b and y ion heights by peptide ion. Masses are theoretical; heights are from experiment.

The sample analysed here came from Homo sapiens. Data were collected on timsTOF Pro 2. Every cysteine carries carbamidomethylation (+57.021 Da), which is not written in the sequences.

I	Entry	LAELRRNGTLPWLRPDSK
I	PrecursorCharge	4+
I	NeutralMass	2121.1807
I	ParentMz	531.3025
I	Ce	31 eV
234.14 = 68 y2; 370.23 = 78 b6^2; 427.25 = 44 b7^2; 427.26 = 40 b4; 446.22 = 29 y4; 455.76 = 5 b8^2; 499.77 = 67 y8^2; 506.29 = 16 b9^2;
556.32 = 32 y9^2; 562.83 = 95 b10^2; 602.33 = 71 y5; 611.36 = 100 b11^2; 692.37 = 35 y12^2; 704.40 = 38 b12^2; 715.41 = 100 y6; 760.94 = 5 b13^2;
887.52 = 10 b15^2; 901.49 = 62 y7; 998.54 = 12 y8; 1011.57 = 21 b9; 1111.63 = 24 y9

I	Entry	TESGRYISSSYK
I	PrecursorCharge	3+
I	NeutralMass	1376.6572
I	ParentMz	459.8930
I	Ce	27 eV
397.21 = 72 y3; 484.24 = 44 y4; 571.27 = 31 y5; 574.29 = 100 y10^2; 638.81 = 46 y11^2; 694.32 = 48 b6; 1068.50 = 34 b10

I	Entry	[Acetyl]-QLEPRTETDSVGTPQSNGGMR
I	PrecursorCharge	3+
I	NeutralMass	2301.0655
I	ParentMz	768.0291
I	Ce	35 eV
384.21 = 47 b6^2; 423.70 = 79 y8^2; 474.22 = 20 y9^2; 728.85 = 52 b13^2; 749.34 = 28 y7; 767.40 = 60 b6; 768.34 = 52 y15^2; 846.39 = 100 y8;
947.44 = 33 y9; 1456.69 = 14 b13

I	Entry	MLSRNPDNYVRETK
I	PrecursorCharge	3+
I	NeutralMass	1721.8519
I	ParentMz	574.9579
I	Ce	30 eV
407.70 = 50 b7^2; 455.24 = 36 y7^2; 533.30 = 30 y4; 561.28 = 19 y9^2; 602.31 = 44 b5; 632.37 = 39 y5; 696.35 = 39 y11^2; 738.36 = 45 b12^2;
739.87 = 45 y12^2; 788.88 = 39 b13^2; 795.44 = 27 y6; 796.41 = 100 y13^2; 814.39 = 53 b7; 909.48 = 67 y7; 928.43 = 40 b8; 1024.51 = 29 y8;
1121.56 = 5 y9

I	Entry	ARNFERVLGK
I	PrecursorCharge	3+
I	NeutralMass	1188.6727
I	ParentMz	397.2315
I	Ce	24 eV
317.22 = 30 y3; 342.19 = 60 b3; 387.70 = 80 b6^2; 416.29 = 35 y4; 424.75 = 78 y7^2; 437.24 = 89 b7^2; 489.26 = 99 b4; 493.78 = 71 b8^2;
522.29 = 100 b9^2; 572.39 = 24 y5; 618.30 = 51 b5

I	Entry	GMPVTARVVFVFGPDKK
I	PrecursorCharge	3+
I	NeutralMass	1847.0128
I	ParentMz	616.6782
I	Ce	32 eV
275.21 = 29 y2; 286.12 = 22 b3; 346.19 = 50 y6^2; 385.19 = 29 b4; 469.26 = 28 y8^2; 486.24 = 40 b5; 487.29 = 39 y4; 529.79 = 35 b10^2;
544.31 = 42 y5; 646.38 = 25 y11^2; 681.90 = 31 y12^2; 691.38 = 75 y6; 732.42 = 92 y13^2; 781.96 = 32 y14^2; 790.45 = 29 y7; 830.48 = 100 y15^2;
911.51 = 31 b9; 937.51 = 27 y8; 1036.58 = 3 y9; 1135.65 = 17 y10; 1157.65 = 23 b11

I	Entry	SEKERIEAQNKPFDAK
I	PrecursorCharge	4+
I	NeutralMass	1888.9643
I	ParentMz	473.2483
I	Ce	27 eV
218.15 = 25 y2; 289.15 = 15 y5^2; 333.18 = 17 y3; 345.18 = 8 b3; 436.73 = 14 b7^2; 472.25 = 18 b8^2; 474.22 = 13 b4; 474.25 = 22 y8^2;
480.25 = 25 y4; 536.28 = 43 b9^2; 577.30 = 100 y5; 593.30 = 22 b10^2; 630.32 = 14 b5; 630.83 = 25 y11^2; 657.34 = 19 b11^2; 705.39 = 8 y6;
743.40 = 11 b6; 779.40 = 9 b13^2; 819.44 = 12 y7; 836.92 = 24 b14^2; 872.44 = 14 b15^2; 872.45 = 18 b7; 943.48 = 9 b8; 947.49 = 6 y8;
1018.53 = 5 y9; 1071.54 = 12 b9; 1185.59 = 16 b10